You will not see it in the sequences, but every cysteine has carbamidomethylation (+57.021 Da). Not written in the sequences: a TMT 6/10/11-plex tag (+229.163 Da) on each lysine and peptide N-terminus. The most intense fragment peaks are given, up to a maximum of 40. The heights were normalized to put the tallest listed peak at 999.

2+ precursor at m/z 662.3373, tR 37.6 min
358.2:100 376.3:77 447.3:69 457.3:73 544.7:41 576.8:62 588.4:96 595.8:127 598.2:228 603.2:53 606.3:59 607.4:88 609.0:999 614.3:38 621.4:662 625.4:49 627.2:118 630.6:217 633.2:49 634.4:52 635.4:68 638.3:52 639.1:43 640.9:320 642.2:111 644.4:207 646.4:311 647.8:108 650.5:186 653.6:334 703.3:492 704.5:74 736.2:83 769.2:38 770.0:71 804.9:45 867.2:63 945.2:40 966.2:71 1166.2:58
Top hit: QVMN[Deamidated]GFQNR (high)
Modifications: deamidation on N4
Monoisotopic mass: 1322.6604 Da
Matched intensity: 32%
Bonds covered: 4 of 8
Source protein: Procathepsin L (CTSL, P07711)
Residues: 90-98
Taxon: Homo sapiens
Order taken from the database: G5-R9
Matched peaks:
mz,ion
358.2,b1
457.3,b2
588.4,b3
603.2,y5-H2O
621.4,y5
653.6,precursor-H2O 2+
703.3,b4
736.2,y6
867.2,y7

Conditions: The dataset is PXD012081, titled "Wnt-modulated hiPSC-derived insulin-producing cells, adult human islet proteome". In terms of species, the sample is from Homo sapiens. Sample details: run type: fraction series; material: hiPSC-derived pancreatic endocrine cells and adult pancreatic islets (mixed in TMT pool); extract: basic pH reversed-phase peptide fraction. The digesting enzyme was trypsin. Fragment spectra were generated by CID and measured on Orbitrap Fusion. Fragment m/z values are accurate only to about 0.5.